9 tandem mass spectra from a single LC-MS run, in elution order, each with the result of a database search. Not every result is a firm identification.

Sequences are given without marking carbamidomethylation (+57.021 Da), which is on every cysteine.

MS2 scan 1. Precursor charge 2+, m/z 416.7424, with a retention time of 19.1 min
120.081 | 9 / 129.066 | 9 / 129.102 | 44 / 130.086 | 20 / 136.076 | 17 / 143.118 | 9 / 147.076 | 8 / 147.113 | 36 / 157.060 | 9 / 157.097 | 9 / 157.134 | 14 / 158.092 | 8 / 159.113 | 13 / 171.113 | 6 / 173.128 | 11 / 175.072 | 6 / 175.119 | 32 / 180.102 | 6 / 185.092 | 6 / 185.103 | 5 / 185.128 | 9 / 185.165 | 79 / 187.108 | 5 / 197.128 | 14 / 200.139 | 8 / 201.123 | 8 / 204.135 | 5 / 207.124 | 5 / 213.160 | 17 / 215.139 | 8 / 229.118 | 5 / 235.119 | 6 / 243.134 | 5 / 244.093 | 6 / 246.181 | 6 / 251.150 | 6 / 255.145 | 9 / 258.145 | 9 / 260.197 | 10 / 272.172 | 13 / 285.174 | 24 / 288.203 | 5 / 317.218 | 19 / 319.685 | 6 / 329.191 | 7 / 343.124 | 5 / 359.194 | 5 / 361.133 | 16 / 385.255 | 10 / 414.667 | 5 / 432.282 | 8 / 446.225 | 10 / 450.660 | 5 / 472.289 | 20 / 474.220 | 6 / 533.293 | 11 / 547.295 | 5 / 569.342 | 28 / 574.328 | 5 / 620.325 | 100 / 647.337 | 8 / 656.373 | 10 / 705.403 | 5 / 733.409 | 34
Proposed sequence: VLSSEGIK (fairly confident, 90%)
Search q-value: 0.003; Precursor neutral mass: 831.470 Da
What each peak is: 620.33 [y6], 185.17 [a2], 129.10 [y1-H2O], 147.11 [y1], 733.41 [y7], 130.09 [y1-NH3], 317.22 [y3], 213.16 [b2], 361.13 [int. SSEG], 533.29 [y5], 260.20 [y2], 258.15 [y5-H2O++]

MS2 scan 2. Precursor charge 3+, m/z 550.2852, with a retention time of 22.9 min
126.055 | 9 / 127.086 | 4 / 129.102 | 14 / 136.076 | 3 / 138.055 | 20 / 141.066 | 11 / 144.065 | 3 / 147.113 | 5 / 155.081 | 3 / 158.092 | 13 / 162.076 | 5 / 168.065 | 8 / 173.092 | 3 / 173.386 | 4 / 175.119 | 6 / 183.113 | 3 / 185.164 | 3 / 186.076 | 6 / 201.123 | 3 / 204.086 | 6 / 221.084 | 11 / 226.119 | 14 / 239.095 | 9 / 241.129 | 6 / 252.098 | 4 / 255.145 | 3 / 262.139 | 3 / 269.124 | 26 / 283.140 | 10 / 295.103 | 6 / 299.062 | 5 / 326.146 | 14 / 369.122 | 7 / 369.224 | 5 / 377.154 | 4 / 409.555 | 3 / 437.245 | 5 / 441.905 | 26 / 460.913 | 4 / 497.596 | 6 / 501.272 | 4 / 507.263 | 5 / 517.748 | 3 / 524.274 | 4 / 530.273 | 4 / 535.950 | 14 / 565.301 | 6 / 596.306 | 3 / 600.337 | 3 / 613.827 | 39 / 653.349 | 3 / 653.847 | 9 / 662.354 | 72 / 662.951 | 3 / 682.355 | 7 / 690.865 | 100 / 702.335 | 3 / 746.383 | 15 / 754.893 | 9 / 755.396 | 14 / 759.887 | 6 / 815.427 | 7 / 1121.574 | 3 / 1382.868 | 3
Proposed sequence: unidentified
Precursor neutral mass: 1647.834 Da

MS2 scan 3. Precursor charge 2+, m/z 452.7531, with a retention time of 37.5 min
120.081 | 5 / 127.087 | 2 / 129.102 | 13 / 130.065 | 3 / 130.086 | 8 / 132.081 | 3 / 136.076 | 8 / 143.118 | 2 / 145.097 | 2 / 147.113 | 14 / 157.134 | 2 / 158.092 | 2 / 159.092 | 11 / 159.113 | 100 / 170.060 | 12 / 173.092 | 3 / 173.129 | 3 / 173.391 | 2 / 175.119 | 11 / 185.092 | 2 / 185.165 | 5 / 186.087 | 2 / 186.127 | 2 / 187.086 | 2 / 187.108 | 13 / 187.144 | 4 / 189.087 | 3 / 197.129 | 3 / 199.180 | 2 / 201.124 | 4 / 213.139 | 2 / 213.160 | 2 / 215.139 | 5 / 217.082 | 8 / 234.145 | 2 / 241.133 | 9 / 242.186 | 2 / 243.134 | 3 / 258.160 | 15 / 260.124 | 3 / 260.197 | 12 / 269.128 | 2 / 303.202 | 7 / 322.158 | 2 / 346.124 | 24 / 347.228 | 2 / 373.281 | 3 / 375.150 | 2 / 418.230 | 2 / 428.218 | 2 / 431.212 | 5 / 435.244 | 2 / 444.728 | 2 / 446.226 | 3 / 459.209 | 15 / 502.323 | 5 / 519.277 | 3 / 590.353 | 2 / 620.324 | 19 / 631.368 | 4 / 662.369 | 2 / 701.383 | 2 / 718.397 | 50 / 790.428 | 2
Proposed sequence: SVSEEIIK (fairly confident, 95%)
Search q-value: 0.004; Precursor neutral mass: 903.492 Da
What each peak is: 159.11 [a2], 718.40 [y6], 346.12 [int. SEE], 459.21 [int. SEEI], 147.11 [y1], 129.10 [y1-H2O], 187.11 [b2], 260.20 [y2], 130.09 [y1-NH3], 217.08 [int. SE], 502.32 [y4], 215.14 [int. EI-CO], 631.37 [y5], 373.28 [y3], 243.13 [int. EI], 189.09 [int. SE-CO], 242.19 [y2-H2O]

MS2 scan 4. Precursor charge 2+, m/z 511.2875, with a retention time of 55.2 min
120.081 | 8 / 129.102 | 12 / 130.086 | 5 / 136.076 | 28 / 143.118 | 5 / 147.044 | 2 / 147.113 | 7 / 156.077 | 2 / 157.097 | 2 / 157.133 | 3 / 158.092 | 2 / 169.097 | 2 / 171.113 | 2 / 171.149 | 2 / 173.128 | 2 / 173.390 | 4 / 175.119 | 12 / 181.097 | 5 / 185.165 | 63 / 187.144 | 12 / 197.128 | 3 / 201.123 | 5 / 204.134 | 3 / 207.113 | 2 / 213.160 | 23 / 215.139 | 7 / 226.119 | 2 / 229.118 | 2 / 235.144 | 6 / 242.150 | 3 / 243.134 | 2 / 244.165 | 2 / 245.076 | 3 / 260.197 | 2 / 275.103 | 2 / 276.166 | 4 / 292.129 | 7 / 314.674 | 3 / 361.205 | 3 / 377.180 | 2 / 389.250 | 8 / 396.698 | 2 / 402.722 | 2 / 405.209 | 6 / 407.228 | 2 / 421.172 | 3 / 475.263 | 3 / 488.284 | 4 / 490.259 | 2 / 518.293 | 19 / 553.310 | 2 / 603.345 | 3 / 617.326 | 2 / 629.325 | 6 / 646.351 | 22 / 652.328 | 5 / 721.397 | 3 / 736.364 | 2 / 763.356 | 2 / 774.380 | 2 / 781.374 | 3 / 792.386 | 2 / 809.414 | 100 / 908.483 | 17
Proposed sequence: IVYQELTR (confident, 98%)
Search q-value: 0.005; Precursor neutral mass: 1020.560 Da
What each peak is: 809.41 [y6], 185.17 [a2], 136.08 [imm(Y)], 213.16 [b2], 646.35 [y5], 518.29 [y4], 908.48 [y7], 175.12 [y1], 187.14 [int. LT-CO], 389.25 [y3], 292.13 [int. YQ], 215.14 [int. LT], 629.33 [y5-NH3], 405.21 [y6++], 276.17 [y2], 421.17 [int. YQE], 197.13 [int. LT-H2O], 314.67 [y5-H2O++], 396.70 [y6-NH3++], 243.13 [int. EL], 792.39 [y6-NH3], 158.09 [y1-NH3]

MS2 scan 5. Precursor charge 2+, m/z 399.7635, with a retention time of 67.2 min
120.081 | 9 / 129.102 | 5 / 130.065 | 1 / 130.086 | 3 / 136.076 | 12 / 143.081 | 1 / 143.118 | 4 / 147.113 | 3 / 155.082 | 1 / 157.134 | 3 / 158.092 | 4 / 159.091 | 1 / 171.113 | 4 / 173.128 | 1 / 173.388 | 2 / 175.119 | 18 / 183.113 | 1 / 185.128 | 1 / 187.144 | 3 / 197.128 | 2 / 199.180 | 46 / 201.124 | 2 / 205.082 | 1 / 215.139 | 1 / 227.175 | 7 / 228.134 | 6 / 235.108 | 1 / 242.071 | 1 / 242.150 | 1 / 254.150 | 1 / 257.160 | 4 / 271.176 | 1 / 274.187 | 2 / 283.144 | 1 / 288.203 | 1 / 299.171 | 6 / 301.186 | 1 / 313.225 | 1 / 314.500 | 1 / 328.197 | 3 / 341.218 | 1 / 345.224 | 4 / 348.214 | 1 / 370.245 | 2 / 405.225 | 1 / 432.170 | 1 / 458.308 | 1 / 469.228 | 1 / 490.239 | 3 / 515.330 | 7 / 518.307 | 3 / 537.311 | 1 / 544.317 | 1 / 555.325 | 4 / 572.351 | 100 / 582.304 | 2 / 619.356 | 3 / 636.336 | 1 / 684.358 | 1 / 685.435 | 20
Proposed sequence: LLGGLAVR (confident, 98%)
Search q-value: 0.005; Precursor neutral mass: 797.512 Da
What each peak is: 572.35 [y6], 199.18 [a2], 685.44 [y7], 175.12 [y1], 227.18 [b2], 515.33 [y5], 299.17 [int. GGLA], 228.13 [int. LGG], 345.22 [y3], 257.16 [y2-NH3], 158.09 [y1-NH3], 143.12 [int. LG-CO], 171.11 [int. LG], 555.33 [y6-NH3], 157.13 [int. LA-CO], 328.20 [y3-NH3], 274.19 [y2], 341.22 [b4], 313.23 [a4], 242.15 [int. GLA], 458.31 [y4], 185.13 [int. LA]

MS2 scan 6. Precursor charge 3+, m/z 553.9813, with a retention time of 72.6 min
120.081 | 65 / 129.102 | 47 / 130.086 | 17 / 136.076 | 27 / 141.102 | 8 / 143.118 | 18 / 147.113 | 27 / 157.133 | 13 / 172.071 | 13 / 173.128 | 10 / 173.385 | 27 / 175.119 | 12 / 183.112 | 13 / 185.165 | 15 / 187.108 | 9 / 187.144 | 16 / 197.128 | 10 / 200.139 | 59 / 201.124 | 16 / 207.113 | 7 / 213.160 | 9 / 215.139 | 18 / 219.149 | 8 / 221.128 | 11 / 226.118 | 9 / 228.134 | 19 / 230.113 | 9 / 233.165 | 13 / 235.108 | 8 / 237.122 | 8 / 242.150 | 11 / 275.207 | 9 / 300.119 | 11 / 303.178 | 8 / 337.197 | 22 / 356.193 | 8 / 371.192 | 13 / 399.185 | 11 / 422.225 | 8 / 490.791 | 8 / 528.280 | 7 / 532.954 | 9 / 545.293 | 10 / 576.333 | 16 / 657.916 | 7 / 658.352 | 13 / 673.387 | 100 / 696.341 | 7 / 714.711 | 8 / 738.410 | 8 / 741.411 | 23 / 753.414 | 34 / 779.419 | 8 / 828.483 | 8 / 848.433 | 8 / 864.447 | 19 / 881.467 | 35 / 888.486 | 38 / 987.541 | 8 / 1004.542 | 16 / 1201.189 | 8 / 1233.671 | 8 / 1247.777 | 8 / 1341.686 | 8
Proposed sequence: KILVDDGFVPSDVKK (fairly confident, 90%)
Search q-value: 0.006; Precursor neutral mass: 1658.922 Da
What each peak is: 673.39 [y6], 120.08 [imm(F)], 129.10 [y1-H2O], 888.49 [b8], 147.11 [y1], 741.41 [b7], 337.20 [y6++], 130.09 [y1-NH3], 576.33 [y5], 399.19 [int. VPSD], 300.12 [int. PSD], 275.21 [y2], 987.54 [b9]

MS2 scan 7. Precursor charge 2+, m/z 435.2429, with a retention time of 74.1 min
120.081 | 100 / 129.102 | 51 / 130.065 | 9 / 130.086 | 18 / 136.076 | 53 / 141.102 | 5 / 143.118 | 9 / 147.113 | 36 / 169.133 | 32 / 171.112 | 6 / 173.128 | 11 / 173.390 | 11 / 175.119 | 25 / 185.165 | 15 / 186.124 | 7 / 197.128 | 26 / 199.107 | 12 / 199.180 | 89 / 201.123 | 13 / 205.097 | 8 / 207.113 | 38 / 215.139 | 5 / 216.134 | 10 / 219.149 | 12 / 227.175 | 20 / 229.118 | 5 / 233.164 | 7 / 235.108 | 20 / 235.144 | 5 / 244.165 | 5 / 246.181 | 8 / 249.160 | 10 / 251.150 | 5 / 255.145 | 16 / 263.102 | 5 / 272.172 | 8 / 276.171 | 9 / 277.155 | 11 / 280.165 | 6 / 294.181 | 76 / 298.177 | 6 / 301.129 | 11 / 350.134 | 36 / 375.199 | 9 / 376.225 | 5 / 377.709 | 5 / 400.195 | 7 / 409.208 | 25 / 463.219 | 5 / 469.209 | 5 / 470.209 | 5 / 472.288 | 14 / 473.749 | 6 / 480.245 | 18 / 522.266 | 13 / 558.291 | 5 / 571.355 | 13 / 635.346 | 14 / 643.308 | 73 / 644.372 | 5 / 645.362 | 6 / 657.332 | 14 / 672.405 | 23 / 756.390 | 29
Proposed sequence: ILYADFK (confident, 98%)
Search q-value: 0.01; Precursor neutral mass: 868.471 Da
What each peak is: 120.08 [imm(F)], 199.18 [a2], 294.18 [y2], 643.31 [y5], 136.08 [imm(Y)], 129.10 [y1-H2O], 207.11 [int. YA-CO], 350.13 [int. YAD], 147.11 [y1], 756.39 [y6], 409.21 [y3], 235.11 [int. YA], 227.18 [b2], 480.25 [y4], 130.09 [y1-NH3], 277.16 [y2-NH3], 276.17 [y2-H2O], 558.29 [b5-H2O], 263.10 [int. DF], 463.22 [y4-NH3]

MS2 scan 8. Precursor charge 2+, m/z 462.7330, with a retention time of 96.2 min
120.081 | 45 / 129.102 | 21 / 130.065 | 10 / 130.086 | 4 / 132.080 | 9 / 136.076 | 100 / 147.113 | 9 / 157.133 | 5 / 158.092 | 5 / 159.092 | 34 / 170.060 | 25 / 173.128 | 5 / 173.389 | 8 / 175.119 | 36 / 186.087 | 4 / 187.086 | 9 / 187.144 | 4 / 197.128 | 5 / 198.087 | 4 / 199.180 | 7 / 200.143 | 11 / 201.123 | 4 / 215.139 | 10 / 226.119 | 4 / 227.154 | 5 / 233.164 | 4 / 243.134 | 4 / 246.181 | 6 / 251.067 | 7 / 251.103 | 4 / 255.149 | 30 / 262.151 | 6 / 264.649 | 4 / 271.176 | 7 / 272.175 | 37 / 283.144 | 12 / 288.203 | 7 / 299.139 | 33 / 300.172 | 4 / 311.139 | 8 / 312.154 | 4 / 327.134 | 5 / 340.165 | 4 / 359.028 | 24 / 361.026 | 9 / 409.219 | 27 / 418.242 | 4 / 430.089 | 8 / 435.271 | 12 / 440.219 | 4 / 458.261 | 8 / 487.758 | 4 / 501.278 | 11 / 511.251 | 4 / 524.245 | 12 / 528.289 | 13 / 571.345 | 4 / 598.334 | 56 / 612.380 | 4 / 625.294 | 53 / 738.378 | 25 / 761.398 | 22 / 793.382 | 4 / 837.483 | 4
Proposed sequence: WLTDFSR (confident, 98%)
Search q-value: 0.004; Precursor neutral mass: 923.451 Da
What each peak is: 625.29 [y5], 120.08 [imm(F)], 272.18 [a2], 175.12 [y1], 159.09 [imm(W)], 409.22 [y3], 738.38 [y6], 524.25 [y4], 262.15 [y2], 158.09 [y1-NH3], 300.17 [b2]

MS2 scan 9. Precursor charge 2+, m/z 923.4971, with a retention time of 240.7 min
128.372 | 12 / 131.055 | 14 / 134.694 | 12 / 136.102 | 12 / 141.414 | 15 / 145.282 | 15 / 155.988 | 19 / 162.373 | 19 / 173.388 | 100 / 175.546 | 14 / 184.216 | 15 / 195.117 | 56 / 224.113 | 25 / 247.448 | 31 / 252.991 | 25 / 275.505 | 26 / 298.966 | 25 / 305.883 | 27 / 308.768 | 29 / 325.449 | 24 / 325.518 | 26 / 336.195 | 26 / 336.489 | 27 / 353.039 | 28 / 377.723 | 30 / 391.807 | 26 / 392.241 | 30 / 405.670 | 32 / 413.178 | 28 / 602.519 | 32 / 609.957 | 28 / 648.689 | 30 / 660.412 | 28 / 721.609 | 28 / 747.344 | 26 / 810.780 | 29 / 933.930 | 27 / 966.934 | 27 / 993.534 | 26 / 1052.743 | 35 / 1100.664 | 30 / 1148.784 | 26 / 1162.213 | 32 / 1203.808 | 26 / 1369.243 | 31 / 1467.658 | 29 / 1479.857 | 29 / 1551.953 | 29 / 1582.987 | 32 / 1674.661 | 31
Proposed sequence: no peptide assigned
Precursor neutral mass: 1844.980 Da

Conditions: Experimental condition: organism: human gut microbiota; material: fecal microbes (stool). The digesting enzyme was trypsin. Acquisition details: instrument Orbitrap Fusion, fragmentation HCD.